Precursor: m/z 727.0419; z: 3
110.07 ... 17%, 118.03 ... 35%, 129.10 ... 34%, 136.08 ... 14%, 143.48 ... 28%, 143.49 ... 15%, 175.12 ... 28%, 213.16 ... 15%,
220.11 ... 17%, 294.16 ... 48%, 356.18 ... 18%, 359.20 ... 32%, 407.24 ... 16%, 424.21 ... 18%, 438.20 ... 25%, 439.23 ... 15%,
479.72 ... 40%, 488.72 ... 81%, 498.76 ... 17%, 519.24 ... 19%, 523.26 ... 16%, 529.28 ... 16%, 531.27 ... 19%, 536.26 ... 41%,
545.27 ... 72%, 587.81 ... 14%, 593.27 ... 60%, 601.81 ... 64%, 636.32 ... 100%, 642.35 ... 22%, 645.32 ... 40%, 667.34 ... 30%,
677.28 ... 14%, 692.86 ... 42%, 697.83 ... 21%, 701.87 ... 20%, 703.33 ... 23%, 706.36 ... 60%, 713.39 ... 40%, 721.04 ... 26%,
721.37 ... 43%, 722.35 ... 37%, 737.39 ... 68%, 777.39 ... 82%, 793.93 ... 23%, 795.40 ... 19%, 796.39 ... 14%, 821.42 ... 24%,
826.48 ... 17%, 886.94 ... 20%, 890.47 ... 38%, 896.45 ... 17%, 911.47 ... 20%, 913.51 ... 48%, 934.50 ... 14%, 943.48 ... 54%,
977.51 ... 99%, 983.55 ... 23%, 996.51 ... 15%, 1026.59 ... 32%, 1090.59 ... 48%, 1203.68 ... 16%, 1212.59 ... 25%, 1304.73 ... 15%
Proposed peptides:
  VH(+57.02)INGC(+57.02)HTLLSLALSM(+15.99)PSR | low, 45%
  (+57.02)-VHINGC(+57.02)HTLLSLALSM(+15.99)PSR | very low, 30%
Positional isomers that this scan does not fully resolve.
Observed mass: 2178.104 Da
Assignments for the leading candidate:
175.12,y1
359.20,y3
593.27,y5
706.36,y6
777.39,y7
890.47,y8
977.51,y9
1090.59,y10
1203.68,y11
1304.73,y12
886.94,y16++
943.48,y17++
294.16,b2
407.24,b3
438.20,b7++
488.72,b8++
545.27,b9++
601.81,b10++
645.32,b11++
701.87,b12++
737.39,b13++
793.93,b14++
529.28,y5-CH4SO
642.35,y6-CH4SO
713.39,y7-CH4SO
826.48,y8-CH4SO
913.51,y9-CH4SO
1026.59,y10-CH4SO
479.72,b8-H2O++
536.26,b9-H2O++
636.32,b11-H2O++
692.86,b12-H2O++
721.04,precursor-H2O+++
721.37,precursor-NH3+++
110.07,immonium H

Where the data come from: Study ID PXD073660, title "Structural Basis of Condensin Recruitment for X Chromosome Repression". The sample analysed here came from Caenorhabditis elegans. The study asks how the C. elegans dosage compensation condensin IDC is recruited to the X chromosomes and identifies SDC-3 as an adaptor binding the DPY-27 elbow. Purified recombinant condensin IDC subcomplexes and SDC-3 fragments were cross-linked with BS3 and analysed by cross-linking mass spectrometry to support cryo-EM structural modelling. Sample details: treatment: BS3 cross-linking; dose: 0.5 mM BS3; extract: in-gel trypsin digest of cross-linked bands. For digestion, trypsin was used. Data acquired on Orbitrap Ascend.